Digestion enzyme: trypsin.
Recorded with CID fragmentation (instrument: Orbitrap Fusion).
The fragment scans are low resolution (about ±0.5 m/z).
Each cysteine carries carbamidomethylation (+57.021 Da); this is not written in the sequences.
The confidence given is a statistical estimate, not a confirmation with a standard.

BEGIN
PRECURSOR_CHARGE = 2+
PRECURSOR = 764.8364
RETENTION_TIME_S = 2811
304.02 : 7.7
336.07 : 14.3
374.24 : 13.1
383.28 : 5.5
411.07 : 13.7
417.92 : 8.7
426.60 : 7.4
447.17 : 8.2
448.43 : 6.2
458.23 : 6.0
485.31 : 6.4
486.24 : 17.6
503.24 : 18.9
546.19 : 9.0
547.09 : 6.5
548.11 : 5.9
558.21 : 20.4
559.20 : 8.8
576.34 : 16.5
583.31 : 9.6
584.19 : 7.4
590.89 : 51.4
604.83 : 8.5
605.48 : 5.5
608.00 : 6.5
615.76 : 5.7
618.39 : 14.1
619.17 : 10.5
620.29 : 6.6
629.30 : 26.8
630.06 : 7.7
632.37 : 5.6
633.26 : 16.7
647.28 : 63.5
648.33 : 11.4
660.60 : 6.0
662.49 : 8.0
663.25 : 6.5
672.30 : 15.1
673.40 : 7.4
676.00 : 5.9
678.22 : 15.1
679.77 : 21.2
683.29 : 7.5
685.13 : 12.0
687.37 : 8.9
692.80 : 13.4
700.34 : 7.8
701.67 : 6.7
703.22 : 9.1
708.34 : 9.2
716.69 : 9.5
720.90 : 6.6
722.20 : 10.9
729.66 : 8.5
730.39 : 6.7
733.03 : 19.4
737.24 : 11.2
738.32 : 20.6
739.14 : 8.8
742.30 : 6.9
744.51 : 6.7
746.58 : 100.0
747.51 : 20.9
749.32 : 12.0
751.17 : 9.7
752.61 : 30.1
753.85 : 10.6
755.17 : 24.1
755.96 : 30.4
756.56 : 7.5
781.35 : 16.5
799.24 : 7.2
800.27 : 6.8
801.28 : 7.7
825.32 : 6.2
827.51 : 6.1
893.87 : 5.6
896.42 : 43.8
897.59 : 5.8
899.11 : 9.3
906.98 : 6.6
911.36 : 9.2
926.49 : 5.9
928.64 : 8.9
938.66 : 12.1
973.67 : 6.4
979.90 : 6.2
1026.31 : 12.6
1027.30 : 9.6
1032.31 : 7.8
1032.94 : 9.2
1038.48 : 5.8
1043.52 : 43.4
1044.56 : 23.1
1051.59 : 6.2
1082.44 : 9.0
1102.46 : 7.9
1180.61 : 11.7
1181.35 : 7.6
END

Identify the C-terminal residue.
Arginine, written R.

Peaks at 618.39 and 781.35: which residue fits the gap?
It works out to 162.96, which fits tyrosine (Y) (residue mass 163.06).

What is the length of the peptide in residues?
Number of residues: 14.

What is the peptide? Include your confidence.
SGGFHFDYDEAAGR, high

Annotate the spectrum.
mz,ion
374.24,y4
458.23,a5
485.31,y5-H2O
486.24,b5
503.24,y5
590.89,y10 2+
618.39,y6
633.26,b6
692.80,y12 2+
730.39,b7-H2O
755.96,precursor-H2O 2+
781.35,y7
896.42,y8
897.59,y8 M+1
911.36,b8
1043.52,y9
1044.56,y9 M+1
1180.61,y10

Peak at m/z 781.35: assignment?
m/z 781.35 is assigned as y7, that is, the last 7 residues (YDEAAGR), charge 1+.

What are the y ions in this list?
y4, y5, y6, y7, y8, y9, y10 and y12.